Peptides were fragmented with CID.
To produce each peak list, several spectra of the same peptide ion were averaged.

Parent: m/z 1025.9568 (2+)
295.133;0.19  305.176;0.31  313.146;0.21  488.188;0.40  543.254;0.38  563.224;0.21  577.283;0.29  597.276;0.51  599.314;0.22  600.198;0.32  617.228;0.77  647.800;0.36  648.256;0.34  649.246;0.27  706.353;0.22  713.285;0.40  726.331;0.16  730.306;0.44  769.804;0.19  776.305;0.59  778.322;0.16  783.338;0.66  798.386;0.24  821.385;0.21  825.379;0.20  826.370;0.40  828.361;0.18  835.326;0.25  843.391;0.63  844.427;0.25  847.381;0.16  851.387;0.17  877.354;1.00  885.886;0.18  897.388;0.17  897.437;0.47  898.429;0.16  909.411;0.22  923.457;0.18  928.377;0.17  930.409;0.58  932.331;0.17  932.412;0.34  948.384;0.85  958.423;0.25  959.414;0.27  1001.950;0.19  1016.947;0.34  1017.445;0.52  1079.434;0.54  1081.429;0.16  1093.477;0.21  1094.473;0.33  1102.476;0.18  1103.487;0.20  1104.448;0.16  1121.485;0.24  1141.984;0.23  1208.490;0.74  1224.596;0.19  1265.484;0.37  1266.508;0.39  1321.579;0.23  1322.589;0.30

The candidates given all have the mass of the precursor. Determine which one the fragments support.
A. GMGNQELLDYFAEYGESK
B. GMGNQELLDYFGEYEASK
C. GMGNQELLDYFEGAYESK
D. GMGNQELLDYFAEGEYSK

Answer: B (GMGNQELLDYFGEYEASK). Matched fragment ions of the b and y series: 11 for A, 14 for B, 12 for C and 11 for D.

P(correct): 99%
Explained peaks: 617.23 [b6], 1208.49 [y10], 783.34 [y7], 843.39 [b8], 930.41 [y8], 1017.45 [p-NH3²⁺], 597.28 [y5], 730.31 [b7], 488.19 [b5], 826.37 [b8-NH3], 713.29 [b7-NH3], 1016.95 [p-H2O²⁺], 600.20 [b6-NH3], 305.18 [y3], 1322.59 [y11 isotope], 959.41 [b9 isotope], 958.42 [b9], 1121.49 [b10], 1321.58 [y11], 1093.48 [y9], 825.38 [b8-H2O], 1103.49 [b10-H2O], 726.33 [y6], 1104.45 [b10-NH3]